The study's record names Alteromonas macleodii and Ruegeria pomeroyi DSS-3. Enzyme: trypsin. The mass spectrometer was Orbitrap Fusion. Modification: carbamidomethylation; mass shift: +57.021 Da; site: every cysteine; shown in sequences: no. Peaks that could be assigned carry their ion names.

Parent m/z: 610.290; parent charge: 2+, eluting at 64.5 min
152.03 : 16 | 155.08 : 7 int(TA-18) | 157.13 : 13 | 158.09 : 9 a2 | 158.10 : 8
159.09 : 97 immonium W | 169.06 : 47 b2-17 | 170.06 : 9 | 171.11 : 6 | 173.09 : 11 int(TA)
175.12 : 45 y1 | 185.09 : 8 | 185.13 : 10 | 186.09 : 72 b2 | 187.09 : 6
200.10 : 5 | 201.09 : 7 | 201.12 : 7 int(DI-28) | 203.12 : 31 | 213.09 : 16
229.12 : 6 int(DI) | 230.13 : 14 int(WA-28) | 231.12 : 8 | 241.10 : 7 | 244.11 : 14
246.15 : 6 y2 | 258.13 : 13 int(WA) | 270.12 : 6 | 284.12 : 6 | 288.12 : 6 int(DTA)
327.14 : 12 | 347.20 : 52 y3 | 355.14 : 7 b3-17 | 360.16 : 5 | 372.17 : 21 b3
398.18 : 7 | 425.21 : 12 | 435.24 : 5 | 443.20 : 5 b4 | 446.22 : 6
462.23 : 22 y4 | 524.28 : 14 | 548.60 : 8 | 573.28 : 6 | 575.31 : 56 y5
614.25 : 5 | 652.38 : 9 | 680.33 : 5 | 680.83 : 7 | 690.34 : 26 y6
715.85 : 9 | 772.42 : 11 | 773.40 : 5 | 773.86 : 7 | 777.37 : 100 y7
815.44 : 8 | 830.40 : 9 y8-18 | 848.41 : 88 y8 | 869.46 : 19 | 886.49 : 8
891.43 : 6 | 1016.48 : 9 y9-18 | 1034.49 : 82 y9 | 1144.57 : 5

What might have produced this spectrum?
GQWASDIDTAR, very strong, 99%
Apparently also in the isolation window: LAPDATNEEAYKVYSR (3+), giving b2 185.13, y3 425.21, y4 524.28, y5 652.38, y6 815.44